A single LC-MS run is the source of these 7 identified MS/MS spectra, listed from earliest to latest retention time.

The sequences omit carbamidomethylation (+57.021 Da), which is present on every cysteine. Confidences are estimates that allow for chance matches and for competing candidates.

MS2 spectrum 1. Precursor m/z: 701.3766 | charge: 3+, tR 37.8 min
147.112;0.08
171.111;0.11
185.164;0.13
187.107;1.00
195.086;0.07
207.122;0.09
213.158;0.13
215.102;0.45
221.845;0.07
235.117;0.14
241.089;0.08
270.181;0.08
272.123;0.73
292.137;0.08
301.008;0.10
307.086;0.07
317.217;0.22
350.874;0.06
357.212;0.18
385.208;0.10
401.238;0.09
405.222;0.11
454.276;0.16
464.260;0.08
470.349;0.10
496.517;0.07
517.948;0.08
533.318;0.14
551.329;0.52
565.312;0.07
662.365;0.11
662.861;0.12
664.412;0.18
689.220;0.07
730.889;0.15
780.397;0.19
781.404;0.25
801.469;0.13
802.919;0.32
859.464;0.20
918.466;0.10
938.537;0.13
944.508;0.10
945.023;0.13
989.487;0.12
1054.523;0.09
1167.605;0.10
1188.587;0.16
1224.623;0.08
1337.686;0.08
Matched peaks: [(147.112, "y1+"), (171.111, "int GL"), (187.107, "a2+"), (195.086, "int HG"), (207.122, "int PH-CO"), (215.102, "b2+"), (235.117, "int PH"), (270.181, "int VGL"), (272.123, "b3+"), (292.137, "int PHG"), (317.217, "y3+"), (357.212, "a4+"), (385.208, "b4+"), (401.238, "y7++"), (405.222, "int LPHG"), (454.276, "y4+"), (551.329, "y5+"), (662.365, "y12++"), (662.861, "y12++ iso1"), (664.412, "y6+"), (730.889, "y13++"), (801.469, "y7+"), (802.919, "y15++"), (859.464, "y16++"), (938.537, "y8+"), (944.508, "y18++")]
Likeliest peptide: DVGLIGSHGQTVHHLPHGIK (99%)
Molecular formula: C93H148N30O26; Backbone bonds with an ion: 13 of 19; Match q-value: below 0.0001; Protein: Anhydro-N-acetylmuramic acid kinase (anmK, A0A0K2G7A3); Residues: 89-108; Measured neutral mass: 2101.108 Da

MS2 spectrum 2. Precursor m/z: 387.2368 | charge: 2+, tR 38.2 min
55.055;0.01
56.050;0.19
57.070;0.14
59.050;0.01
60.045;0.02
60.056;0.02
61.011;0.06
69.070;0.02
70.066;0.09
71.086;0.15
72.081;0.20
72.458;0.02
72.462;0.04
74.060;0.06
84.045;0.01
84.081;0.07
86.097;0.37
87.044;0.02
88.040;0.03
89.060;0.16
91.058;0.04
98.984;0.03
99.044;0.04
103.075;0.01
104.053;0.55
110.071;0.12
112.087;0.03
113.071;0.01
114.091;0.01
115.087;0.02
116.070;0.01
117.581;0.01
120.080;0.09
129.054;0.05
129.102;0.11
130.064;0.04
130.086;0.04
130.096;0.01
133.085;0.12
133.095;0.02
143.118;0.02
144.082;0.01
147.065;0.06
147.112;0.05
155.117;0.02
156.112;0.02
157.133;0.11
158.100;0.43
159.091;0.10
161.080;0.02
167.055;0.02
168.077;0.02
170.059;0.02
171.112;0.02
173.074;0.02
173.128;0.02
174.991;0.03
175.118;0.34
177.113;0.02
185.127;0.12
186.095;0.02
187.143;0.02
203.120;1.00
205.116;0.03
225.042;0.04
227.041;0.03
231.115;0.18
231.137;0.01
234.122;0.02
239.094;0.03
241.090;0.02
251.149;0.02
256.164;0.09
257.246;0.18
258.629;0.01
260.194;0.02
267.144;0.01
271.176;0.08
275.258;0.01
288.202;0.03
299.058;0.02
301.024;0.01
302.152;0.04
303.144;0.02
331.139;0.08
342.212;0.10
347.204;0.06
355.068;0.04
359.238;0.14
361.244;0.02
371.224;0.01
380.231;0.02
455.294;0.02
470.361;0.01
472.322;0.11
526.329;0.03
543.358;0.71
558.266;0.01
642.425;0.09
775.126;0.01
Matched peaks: [(72.081, "immonium V"), (86.097, "immonium L/I"), (104.053, "immonium M"), (112.087, "immonium R-NH3"), (143.118, "int VA-CO"), (157.133, "int AI-CO"), (171.112, "int VA"), (175.118, "y1+"), (185.127, "int AI"), (203.120, "a2+"), (231.115, "b2+"), (256.164, "int AIA"), (271.176, "y2-NH3+"), (288.202, "y2+"), (302.152, "b3+"), (342.212, "y3-NH3+"), (359.238, "y3+"), (455.294, "y4-NH3+"), (472.322, "y4+"), (526.329, "y5-NH3+"), (543.358, "y5+"), (642.425, "y6+")]
Likeliest peptide: MVAIALR (99%)
Molecular formula: C34H64N10O8S; Backbone bonds with an ion: 6 of 6; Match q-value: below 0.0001; Protein: ATP-dependent protease ATPase subunit HslU (hslU, A0A0K2G716); Residues: 38-44; Measured neutral mass: 772.459 Da

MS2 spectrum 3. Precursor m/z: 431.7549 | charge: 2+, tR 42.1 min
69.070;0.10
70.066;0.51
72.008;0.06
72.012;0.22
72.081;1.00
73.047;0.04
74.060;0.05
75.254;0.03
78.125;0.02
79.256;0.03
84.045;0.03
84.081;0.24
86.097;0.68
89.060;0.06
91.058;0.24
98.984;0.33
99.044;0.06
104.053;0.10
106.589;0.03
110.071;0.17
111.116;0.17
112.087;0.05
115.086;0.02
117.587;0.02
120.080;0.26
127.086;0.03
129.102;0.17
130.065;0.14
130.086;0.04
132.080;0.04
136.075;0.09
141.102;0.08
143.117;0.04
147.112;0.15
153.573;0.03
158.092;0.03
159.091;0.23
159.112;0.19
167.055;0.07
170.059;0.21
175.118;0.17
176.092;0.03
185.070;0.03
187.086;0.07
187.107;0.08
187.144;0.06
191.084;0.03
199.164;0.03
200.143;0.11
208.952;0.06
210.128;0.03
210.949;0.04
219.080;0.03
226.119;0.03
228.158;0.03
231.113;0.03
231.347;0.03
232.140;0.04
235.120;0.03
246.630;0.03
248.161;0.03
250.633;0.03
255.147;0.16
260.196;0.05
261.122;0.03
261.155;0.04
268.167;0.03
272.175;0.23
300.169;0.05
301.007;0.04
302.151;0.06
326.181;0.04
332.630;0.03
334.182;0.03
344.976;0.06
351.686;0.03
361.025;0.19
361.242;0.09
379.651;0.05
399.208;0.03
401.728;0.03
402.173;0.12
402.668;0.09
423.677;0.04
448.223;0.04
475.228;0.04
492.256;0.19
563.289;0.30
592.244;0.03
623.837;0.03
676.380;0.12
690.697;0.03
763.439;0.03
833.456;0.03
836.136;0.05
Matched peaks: [(72.081, "immonium V"), (74.060, "immonium T"), (84.081, "immonium K-NH3"), (86.097, "immonium L/I"), (104.053, "immonium M"), (129.102, "y1-H2O+"), (130.086, "y1-NH3+"), (147.112, "y1+"), (159.112, "a2+"), (187.107, "b2+"), (260.196, "y2+"), (361.242, "y3+"), (763.439, "y7+")]
Likeliest peptide: VSMAITLK (95%)
Molecular formula: C38H71N9O11S; Backbone bonds with an ion: 5 of 7; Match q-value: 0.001; Protein: Putative Response regulator, CheY-like (NITMOv2_2130, A0A0K2GD68); Residues: 121-128; Measured neutral mass: 861.495 Da

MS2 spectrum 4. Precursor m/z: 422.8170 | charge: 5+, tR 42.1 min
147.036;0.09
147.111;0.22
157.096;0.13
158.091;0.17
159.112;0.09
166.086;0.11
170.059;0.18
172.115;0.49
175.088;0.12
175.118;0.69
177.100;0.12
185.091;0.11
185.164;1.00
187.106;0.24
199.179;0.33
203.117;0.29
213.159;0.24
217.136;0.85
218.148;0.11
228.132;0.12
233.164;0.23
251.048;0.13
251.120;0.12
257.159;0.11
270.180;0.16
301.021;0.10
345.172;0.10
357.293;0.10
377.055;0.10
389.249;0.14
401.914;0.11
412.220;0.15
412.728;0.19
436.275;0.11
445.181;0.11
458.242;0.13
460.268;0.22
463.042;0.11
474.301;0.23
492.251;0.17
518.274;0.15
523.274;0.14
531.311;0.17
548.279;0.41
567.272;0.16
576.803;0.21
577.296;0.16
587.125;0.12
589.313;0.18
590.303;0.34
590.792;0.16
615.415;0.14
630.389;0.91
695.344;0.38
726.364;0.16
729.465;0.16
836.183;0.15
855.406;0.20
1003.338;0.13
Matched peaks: [(158.091, "y1-NH3+"), (175.118, "y1+"), (217.136, "a2+"), (257.159, "y2-NH3+"), (460.268, "y3+"), (492.251, "y7++"), (518.274, "y11+++"), (589.313, "y4+"), (590.303, "y13+++"), (726.364, "y5+"), (855.406, "y6+")]
Likeliest peptide: MIPSELRYHKEHEWVR (99%)
Molecular formula: C95H144N28O25S; Backbone bonds with an ion: 8 of 15; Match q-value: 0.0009; Protein: Glycine cleavage system H protein (gcvH, A0A0K2GBJ0); Residues: 1-16; Measured neutral mass: 2109.049 Da

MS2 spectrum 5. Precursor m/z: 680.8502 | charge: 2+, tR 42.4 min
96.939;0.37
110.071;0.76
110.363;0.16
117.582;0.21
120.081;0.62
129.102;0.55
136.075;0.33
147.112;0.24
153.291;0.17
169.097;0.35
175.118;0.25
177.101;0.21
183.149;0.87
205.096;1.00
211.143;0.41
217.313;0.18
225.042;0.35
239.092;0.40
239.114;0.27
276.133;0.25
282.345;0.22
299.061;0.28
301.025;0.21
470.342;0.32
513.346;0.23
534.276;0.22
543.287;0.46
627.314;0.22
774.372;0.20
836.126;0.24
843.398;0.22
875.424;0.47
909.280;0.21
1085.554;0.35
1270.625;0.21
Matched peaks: [(110.071, "immonium H"), (120.081, "immonium F"), (129.102, "y1-H2O+"), (147.112, "y1+"), (169.097, "int AP"), (177.101, "a2+"), (183.149, "int PL-CO"), (205.096, "b2+"), (211.143, "int PL"), (276.133, "b3+"), (534.276, "y10-H2O++"), (543.287, "y10++"), (627.314, "y6+"), (774.372, "y7+"), (875.424, "y8+"), (1085.554, "y10+")]
Likeliest peptide: FGAPLTFQTGGHK (90%)
Molecular formula: C63H93N17O17; Backbone bonds with an ion: 6 of 12; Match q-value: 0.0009; Protein: Putative Acyltransferase (NITMOv2_0358, A0A0K2G7E9); Residues: 167-179; Measured neutral mass: 1359.686 Da

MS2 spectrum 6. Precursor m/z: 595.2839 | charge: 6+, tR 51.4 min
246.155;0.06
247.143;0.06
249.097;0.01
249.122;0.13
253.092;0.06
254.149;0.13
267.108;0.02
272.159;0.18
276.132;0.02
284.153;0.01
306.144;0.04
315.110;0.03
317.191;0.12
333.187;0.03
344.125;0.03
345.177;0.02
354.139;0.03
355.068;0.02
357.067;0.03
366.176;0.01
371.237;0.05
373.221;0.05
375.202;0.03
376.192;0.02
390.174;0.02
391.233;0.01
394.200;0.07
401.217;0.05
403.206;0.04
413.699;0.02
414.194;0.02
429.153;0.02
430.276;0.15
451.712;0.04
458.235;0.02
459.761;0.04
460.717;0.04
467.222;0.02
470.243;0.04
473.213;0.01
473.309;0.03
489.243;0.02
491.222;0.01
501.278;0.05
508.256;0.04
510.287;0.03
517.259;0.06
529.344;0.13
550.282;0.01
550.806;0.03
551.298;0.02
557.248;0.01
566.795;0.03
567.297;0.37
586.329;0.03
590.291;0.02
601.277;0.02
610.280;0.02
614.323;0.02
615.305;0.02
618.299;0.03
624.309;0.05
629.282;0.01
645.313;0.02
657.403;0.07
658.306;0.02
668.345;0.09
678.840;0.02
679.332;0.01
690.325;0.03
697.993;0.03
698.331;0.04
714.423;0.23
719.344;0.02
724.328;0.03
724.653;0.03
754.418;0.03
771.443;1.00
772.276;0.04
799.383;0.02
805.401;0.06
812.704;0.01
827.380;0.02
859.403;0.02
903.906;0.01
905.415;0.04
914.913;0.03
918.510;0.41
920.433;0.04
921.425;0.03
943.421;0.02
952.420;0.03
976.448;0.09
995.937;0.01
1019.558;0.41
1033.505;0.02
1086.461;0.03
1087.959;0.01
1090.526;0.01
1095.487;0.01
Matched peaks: [(246.155, "y2+"), (247.143, "b2+"), (284.153, "y5++"), (315.110, "int PGC"), (333.187, "y3+"), (344.125, "int PMD"), (345.177, "y9+++"), (354.139, "int DHT"), (366.176, "int IDH"), (375.202, "b3+"), (394.200, "y7-H2O++"), (403.206, "y7++"), (429.153, "int PGCGG"), (451.712, "y8-H2O++"), (460.717, "y8++"), (467.222, "int IDHT"), (470.243, "y4+"), (508.256, "y9-H2O++"), (517.259, "y9++"), (566.795, "y10++"), (567.297, "y5+"), (615.305, "y11-H2O++"), (624.309, "y11++"), (668.345, "y6+"), (697.993, "b19+++"), (698.331, "b19+++ iso1"), (805.401, "y7+"), (903.906, "y17++"), (920.433, "y8+"), (921.425, "b25+++"), (943.421, "y18-H2O++"), (952.420, "y18++"), (1033.505, "y9+"), (1090.526, "b9+")]
Likeliest peptide: FVQALQHEHLTCAKPGCGGPMDVIDHTPHSAR (99%)
Molecular formula: C152H236N48O46S3; Backbone bonds with an ion: 16 of 31; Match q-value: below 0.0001; Protein: Uncharacterized protein (NITMOv2_4087, A0A0K2GHZ4); Residues: 13-44; Measured neutral mass: 3565.660 Da

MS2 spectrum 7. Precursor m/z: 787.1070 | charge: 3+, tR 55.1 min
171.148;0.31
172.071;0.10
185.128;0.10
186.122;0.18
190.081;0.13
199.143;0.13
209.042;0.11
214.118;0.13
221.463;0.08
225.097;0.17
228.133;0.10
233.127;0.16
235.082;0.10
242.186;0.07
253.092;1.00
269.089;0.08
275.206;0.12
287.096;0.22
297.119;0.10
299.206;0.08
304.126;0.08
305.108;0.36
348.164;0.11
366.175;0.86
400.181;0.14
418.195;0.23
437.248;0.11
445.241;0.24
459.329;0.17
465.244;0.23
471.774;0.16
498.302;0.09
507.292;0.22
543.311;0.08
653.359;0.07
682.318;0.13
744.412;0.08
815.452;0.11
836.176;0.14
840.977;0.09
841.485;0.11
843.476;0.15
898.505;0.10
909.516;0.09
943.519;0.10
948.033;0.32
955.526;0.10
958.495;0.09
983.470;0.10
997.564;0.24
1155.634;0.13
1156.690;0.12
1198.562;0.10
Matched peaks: [(171.148, "int VV-CO"), (172.071, "int GGG"), (185.128, "int AI"), (186.122, "int NV-CO"), (199.143, "int VV"), (214.118, "int NV"), (225.097, "a2+"), (233.127, "b4++"), (235.082, "b2-H2O+"), (242.186, "int LK"), (253.092, "b2+"), (275.206, "y2+"), (348.164, "b3-H2O+"), (366.175, "b3+"), (400.181, "int ANVD"), (437.248, "a4+"), (459.329, "y4+"), (465.244, "b4+"), (840.977, "y17++"), (841.485, "y8-NH3+"), (898.505, "y18++"), (948.033, "y19++"), (997.564, "y20++")]
Likeliest peptide: DHLVVDTGGGAILRPANVDALKK (90%)
Molecular formula: C103H175N31O32; Backbone bonds with an ion: 7 of 22; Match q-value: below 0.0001; Protein: Shikimate kinase (aroK, A0A0K2G759); Residues: 70-92; Measured neutral mass: 2358.299 Da

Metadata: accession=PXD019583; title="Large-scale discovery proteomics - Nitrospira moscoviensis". This one is from Nitrospira moscoviensis. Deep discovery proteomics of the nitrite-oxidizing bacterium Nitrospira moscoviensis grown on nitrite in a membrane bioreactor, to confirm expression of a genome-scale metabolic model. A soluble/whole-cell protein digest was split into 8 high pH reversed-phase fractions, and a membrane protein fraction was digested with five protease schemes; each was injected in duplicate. Recorded for this sample: run type: fraction series; strain: M-1; genome: NZ_CP011801.1; material: cells; medium: NOB mineral salts medium with nitrite; setting: membrane bioreactor, steady state; extract: soluble protein fraction, high pH reversed-phase fractionated; fraction: high pH fraction 6. Protein cleavage by trypsin. Mass spectrometer used: Q Exactive.